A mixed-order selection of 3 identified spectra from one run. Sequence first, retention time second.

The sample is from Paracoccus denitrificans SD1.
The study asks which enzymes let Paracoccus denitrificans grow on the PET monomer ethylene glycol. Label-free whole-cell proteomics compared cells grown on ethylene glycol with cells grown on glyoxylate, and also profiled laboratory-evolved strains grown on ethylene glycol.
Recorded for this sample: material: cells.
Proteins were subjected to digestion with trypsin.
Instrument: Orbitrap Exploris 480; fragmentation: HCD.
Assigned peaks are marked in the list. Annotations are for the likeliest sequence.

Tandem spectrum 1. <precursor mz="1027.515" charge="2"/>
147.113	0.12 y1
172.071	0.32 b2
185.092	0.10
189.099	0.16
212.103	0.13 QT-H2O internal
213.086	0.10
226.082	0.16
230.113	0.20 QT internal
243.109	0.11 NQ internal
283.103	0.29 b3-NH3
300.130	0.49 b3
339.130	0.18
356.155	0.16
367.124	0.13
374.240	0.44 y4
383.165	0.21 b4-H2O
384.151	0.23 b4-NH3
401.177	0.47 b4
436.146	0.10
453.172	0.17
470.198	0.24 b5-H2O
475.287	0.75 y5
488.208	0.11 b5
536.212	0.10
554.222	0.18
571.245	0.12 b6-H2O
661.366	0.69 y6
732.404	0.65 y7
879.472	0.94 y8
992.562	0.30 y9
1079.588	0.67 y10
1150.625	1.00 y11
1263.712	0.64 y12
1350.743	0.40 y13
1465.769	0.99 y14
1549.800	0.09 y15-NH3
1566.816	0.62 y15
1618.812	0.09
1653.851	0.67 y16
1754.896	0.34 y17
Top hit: GNQTSTN[Deamidated]SIASIFAWTGGLK
Confidence in the match: very high
Could also be: none in contention
Retention time: 101.8 min

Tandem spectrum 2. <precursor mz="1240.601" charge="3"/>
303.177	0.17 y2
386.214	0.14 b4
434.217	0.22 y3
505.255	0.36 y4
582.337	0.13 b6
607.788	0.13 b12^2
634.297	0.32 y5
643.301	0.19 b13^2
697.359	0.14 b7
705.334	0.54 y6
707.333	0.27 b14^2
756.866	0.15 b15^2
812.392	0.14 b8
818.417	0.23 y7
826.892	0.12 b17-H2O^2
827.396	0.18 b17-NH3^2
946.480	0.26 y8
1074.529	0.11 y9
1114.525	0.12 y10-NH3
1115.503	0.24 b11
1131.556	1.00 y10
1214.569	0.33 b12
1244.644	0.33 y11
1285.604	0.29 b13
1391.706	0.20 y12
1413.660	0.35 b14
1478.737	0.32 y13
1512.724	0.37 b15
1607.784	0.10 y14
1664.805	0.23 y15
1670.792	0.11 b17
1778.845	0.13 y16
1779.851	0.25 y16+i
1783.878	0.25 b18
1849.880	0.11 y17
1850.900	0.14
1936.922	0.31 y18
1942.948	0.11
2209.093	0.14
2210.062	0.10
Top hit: SAARPVN[Deamidated]DSSEVAQVGTISANGESFIGQQIAEAMQR
Confidence in the match: very high
Could also be: none in contention
Retention time: 97.9 min

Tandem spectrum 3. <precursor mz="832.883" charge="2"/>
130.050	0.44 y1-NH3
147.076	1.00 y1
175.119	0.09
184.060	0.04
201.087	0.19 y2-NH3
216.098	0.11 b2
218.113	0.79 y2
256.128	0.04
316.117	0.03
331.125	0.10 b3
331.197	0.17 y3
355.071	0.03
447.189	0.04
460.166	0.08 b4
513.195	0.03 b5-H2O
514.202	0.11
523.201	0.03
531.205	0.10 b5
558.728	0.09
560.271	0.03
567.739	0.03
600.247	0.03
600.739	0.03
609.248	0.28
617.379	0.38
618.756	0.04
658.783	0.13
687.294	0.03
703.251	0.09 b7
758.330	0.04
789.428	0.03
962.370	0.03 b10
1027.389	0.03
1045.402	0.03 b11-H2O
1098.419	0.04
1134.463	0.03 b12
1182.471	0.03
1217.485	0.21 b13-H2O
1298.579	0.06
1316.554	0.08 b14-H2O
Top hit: TNDEAGDGTTTATVLAQ
Confidence in the match: very high
Could also be: none in contention
Retention time: 35.0 min